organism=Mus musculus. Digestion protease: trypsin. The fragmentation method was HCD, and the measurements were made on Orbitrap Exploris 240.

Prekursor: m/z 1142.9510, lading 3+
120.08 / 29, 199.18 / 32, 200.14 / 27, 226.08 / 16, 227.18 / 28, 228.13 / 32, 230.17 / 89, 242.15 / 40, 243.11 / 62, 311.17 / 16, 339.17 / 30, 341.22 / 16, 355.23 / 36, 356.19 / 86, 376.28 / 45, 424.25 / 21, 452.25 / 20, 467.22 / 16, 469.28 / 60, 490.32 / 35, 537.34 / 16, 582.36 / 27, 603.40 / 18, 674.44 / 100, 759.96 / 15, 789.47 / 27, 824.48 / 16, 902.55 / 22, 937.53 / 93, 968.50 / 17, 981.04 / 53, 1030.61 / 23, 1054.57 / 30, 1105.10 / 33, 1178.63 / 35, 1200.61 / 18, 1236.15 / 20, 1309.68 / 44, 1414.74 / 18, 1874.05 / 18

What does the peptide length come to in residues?
25 residues in total.

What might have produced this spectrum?
ILQNIQVFDFTFSPEEMK[+229.1629]QLDALNK[+229.1629]
Assignment confidence: confident, 99%

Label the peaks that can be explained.
y1 at 376.28; y2 at 490.32; y3 at 603.40; y4 at 674.44; y5 at 789.47; y6 at 902.55; y7 at 1030.61; y9++ at 759.96; y10++ at 824.48; y12 at 1874.05; y12++ at 937.53; y13++ at 981.04; y14++ at 1054.57; y15++ at 1105.10; y16++ at 1178.63; y17++ at 1236.15; y18++ at 1309.68; b2 at 227.18; b3 at 355.23; b4 at 469.28; b5 at 582.36; y20-NH3++ at 1414.74; b4-NH3 at 452.25; a2 at 199.18; internal-NI-CO at 200.14; internal-NI at 228.13; internal-LQ at 242.15; internal-QN at 243.11; internal-IQV at 341.22; internal-LQN at 356.19; imm(F) at 120.08; cleaved tag at 230.17

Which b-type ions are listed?
b2, b3, b4 and b5.